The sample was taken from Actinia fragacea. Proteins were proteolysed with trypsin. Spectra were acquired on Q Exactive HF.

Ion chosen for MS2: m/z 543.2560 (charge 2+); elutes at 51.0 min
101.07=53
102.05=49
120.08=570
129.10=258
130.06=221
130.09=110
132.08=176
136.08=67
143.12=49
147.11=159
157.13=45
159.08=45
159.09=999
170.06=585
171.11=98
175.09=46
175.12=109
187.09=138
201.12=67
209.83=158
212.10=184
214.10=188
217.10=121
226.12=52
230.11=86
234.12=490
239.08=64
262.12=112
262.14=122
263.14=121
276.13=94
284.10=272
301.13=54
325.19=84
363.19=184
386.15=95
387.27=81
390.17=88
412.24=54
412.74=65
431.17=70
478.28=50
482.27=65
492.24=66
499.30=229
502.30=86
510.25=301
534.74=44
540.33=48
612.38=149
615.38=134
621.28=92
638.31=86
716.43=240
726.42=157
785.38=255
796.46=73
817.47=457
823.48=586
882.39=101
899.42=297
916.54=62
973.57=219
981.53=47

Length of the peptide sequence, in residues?
It has 8 residues.

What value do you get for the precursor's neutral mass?
Result 1084.497 Da; calc: (m/z − 1.00728) × 2.

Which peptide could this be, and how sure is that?
WNFQFTDK
Chance of being right: 0.99

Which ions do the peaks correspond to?
m/z 147.11: y1
m/z 262.14: y2
m/z 363.19: y3
m/z 510.25: y4
m/z 638.31: y5
m/z 785.38: y6
m/z 899.42: y7
m/z 301.13: b2
m/z 129.10: y1-18
m/z 130.09: y1-17
m/z 492.24: y4-18
m/z 621.28: y5-17
m/z 882.39: y7-17
m/z 284.10: b2-17
m/z 431.17: b3-17
m/z 534.74: parent-17^2
m/z 390.17: int(NFQ)
m/z 101.07: imm(Q)
m/z 120.08: imm(F)
m/z 159.09: imm(W)